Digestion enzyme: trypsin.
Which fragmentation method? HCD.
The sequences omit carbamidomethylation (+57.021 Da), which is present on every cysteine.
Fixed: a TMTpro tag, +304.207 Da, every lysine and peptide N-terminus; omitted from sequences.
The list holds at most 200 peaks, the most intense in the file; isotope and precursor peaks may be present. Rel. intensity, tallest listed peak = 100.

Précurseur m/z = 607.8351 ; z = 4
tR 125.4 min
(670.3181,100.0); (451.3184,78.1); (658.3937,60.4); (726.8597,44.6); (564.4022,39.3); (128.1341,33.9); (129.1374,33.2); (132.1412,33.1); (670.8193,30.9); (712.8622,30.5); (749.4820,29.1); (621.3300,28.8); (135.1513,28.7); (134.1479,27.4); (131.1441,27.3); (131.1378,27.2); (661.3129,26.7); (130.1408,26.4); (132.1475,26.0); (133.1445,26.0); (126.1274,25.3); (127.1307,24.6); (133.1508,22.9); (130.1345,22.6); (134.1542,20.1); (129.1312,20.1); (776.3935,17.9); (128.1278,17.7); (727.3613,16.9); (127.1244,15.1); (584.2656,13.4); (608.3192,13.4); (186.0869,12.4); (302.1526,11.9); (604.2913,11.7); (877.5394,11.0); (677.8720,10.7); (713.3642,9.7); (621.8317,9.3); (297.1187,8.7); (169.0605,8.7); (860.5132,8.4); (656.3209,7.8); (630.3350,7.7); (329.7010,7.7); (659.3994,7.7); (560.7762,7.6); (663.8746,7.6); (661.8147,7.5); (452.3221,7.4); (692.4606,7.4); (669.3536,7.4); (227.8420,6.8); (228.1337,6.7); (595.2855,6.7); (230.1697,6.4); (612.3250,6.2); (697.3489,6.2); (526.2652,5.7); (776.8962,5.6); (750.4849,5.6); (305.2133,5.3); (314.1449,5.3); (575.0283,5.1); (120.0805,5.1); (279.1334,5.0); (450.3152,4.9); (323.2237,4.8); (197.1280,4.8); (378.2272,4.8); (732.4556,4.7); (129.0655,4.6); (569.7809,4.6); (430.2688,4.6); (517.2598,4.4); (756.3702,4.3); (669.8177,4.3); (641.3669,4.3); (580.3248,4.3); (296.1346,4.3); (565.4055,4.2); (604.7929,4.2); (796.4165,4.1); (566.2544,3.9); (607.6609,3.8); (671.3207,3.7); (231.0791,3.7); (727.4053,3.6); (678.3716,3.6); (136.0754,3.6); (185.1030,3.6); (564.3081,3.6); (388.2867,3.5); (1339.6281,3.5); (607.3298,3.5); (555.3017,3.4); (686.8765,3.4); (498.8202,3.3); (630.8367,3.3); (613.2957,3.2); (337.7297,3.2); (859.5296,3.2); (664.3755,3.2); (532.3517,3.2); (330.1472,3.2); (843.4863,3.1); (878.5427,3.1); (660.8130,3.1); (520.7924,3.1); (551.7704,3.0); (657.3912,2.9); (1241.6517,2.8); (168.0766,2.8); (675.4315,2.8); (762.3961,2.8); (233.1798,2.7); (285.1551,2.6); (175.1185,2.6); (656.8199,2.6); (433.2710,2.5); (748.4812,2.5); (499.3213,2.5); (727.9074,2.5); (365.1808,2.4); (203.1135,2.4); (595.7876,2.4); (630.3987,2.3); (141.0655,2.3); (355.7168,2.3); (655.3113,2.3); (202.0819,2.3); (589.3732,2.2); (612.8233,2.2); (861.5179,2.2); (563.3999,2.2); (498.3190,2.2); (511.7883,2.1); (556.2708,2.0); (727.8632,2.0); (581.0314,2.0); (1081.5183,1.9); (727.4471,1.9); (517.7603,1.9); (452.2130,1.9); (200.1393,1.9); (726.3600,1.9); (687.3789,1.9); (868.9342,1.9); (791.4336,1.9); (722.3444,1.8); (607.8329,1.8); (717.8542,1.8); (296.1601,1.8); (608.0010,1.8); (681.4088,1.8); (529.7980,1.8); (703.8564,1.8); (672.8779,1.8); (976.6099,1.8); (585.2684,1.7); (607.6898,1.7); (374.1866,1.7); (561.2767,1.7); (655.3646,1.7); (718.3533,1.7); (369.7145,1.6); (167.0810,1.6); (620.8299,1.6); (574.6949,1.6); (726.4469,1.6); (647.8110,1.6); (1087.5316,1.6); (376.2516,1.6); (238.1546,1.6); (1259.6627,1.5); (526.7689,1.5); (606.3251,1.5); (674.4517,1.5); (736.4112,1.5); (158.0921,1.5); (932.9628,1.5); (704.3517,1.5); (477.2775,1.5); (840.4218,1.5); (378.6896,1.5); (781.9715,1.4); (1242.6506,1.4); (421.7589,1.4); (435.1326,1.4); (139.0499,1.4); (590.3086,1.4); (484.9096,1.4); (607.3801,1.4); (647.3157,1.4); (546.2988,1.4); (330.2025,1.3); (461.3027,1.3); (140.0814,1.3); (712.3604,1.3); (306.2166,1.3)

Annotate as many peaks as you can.
y(1) +K = 451.3184, y(2) +I = 564.4022, y(3) +Q = 692.4606, y(4) +G = 749.4820, y(5) +Q = 877.5394, y(6) +V = 976.6099, b(1) +A = 376.2516, b(2) +R = 532.3517, b(3) +G = 589.3732, b(4) +S(ph) = 756.3702, b(4)^2 = 378.6896, b(7)^2 +PPT = 526.2652, b(8)^2 +S = 569.7809, b(9)^2 +S = 613.2957, b(10) +N = 1339.6281, b(10)^2 = 670.3181, b(11)^2 +I = 726.8597, b(12)^2 +V = 776.3935, b(13)^2 +Q = 840.4218, b(14)^2 +G = 868.9342, b(15)^2 +Q = 932.9628, y(3)-18 = 674.4517, y(3)-17 = 675.4315, y(4)-17 = 732.4556, y(5)-17 = 860.5132, b(4)-98 = 658.3937, b(4)-98^2 = 329.7010, b(5)-98^2 = 378.2272, b(7)-98^2 = 477.2775, b(7)-18^2 = 517.2598, b(8)-98^2 = 520.7924, b(8)-18^2 = 560.7762, b(9)-98^2 = 564.3081, b(9)-18^2 = 604.2913, b(10)-98 = 1241.6517, b(10)-98^2 = 621.3300, b(10)-18^2 = 661.3129, b(11)-98^2 = 677.8720, b(11)-18^2 = 717.8542, b(12)-98^2 = 727.4053, b(13)-98^2 = 791.4336, precursor^4 = 607.8329, int(QG-28) = 158.0921, int(QG) = 186.0869, int(NI-28) = 200.1393, int(SN) = 202.0819, int(NI) = 228.1337, int(VQG) = 285.1551, int(PPT) = 296.1601, int(QGQ) = 314.1449, int(PPTSSN) = 584.2656, intact tag = 305.2133, reporter ion = 126.1274, reporter ion = 127.1244, reporter ion = 127.1307, reporter ion = 128.1278, reporter ion = 128.1341, reporter ion = 129.1312, reporter ion = 129.1374, reporter ion = 130.1345, reporter ion = 130.1408, reporter ion = 131.1378, reporter ion = 131.1441, reporter ion = 132.1412, reporter ion = 132.1475, reporter ion = 133.1445, reporter ion = 133.1508, reporter ion = 134.1479, reporter ion = 134.1542, reporter ion = 135.1513, intact tag iso1 = 306.2166, b(4)-98^2 iso1 = 330.2025, y(1) iso1 = 452.3221, b(7)-18^2 iso1 = 517.7603, b(7)^2 iso1 = 526.7689, b(8)-18^2 iso1 = 561.2767, y(2) iso1 = 565.4055, int(PPTSSN) iso1 = 585.2684, b(9)-18^2 iso1 = 604.7929, b(10)-98^2 iso1 = 621.8317, b(4)-98 iso1 = 659.3994, b(10)-18^2 iso1 = 661.8147, b(10)^2 iso1 = 670.8193, b(10)^2 iso2 = 671.3207, b(11)-98^2 iso1 = 678.3716, b(11)-18^2 iso1 = 718.3533, b(11)^2 iso1 = 727.3613, b(11)^2 iso2 = 727.8632, b(12)-98^2 iso1 = 727.9074, y(4) iso1 = 750.4849, b(12)^2 iso1 = 776.8962, y(5)-17 iso1 = 861.5179, y(5) iso1 = 878.5427, b(10)-98 iso1 = 1242.6506

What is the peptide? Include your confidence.
1. ARGS(ph)PPTSSNIVQGQIK: secure

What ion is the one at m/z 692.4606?
The peak at m/z 692.4606 is y(3): the last 3 residues (QIK), charge 1+.